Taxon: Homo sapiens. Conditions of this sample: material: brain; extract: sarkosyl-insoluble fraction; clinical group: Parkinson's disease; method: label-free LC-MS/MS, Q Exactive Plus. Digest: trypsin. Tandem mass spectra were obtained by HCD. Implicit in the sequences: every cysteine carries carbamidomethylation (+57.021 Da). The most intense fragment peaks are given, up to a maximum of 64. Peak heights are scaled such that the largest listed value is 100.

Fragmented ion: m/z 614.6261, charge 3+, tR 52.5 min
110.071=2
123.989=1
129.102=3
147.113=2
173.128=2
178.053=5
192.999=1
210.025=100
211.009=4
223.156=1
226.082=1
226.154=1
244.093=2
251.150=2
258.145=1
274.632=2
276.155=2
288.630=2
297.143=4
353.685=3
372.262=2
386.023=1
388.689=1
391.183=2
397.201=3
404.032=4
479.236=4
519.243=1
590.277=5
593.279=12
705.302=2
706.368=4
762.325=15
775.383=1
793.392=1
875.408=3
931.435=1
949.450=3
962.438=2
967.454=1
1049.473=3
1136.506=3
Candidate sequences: {"HINNNLSSSLGDAQDEK": "99%"}
Precursor error: +0.7 ppm
Share of listed intensity explained: 42%
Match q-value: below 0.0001
From protein: Protein FAM171B (FAM171B, Q6P995)
Location: 496-512
Order not fixed by the main ion series: H1-I2
Fragment annotation: 110.071 imm H; 129.102 y1-H2O; 147.113 y1; 223.156 a2; 244.093 internal GDA; 251.150 b2; 258.145 y2-H2O; 276.155 y2; 288.630 b5-NH3++; 297.143 b5++; 353.685 b6++; 388.689 b7-NH3++; 391.183 y3; 397.201 b7++; 479.236 b4; 519.243 y4; 590.277 y5; 593.279 b5; 705.302 y6; 706.368 b6; 762.325 y7; 775.383 b7-H2O; 793.392 b7; 875.408 y8; 949.450 b9-H2O; 962.438 y9; 967.454 b9; 1049.473 y10; 1136.506 y11